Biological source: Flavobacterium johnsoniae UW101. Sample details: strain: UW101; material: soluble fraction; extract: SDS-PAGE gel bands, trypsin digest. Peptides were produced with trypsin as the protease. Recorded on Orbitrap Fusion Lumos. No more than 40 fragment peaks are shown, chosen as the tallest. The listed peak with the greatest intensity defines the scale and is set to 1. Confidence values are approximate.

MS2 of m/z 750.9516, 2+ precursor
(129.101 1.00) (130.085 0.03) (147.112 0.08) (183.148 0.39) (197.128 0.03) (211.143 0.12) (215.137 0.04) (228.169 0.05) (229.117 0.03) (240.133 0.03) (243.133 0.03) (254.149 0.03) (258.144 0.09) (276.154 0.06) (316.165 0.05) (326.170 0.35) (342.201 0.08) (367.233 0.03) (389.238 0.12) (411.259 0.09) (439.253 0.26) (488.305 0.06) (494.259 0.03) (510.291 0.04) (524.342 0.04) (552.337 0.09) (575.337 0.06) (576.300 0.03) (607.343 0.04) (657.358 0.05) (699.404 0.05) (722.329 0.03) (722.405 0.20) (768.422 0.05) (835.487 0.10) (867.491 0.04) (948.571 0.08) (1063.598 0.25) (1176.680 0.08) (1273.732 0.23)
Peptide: VKPIDLIFSVLEK
Reliability: 99%
Modifications: none
Molecular formula: C72H121N15O19
Calculated mass: 1499.8963 Da
Share of listed intensity explained: 75%
From protein: TIGR01777 family protein (Fjoh_0064, A5FNW5)
Protein positions: 92-104
Organism: Flavobacterium johnsoniae
Interpreted peaks:
(129.101 1.00)[y1-H2O] (130.085 0.03)[y1-NH3] (147.112 0.08)[y1] (183.148 0.39)[?] (197.128 0.03)[?] (211.143 0.12)[b2-NH3] (215.137 0.04)[?] (228.169 0.05)[b2] (229.117 0.03)[?] (240.133 0.03)[?] (243.133 0.03)[?] (254.149 0.03)[?] (258.144 0.09)[y2-H2O] (276.154 0.06)[y2] (316.165 0.05)[?] (326.170 0.35)[int PID] (342.201 0.08)[int IDL] (367.233 0.03)[?] (389.238 0.12)[y3] (411.259 0.09)[?] (439.253 0.26)[int PIDL] (488.305 0.06)[y4] (494.259 0.03)[?] (510.291 0.04)[?] (524.342 0.04)[?] (552.337 0.09)[int PIDLI] (575.337 0.06)[y5] (576.300 0.03)[?] (607.343 0.04)[?] (657.358 0.05)[?] (699.404 0.05)[int PIDLIF] (722.329 0.03)[?] (722.405 0.20)[y6] (768.422 0.05)[?] (835.487 0.10)[y7] (867.491 0.04)[?] (948.571 0.08)[y8] (1063.598 0.25)[y9] (1176.680 0.08)[y10] (1273.732 0.23)[y11]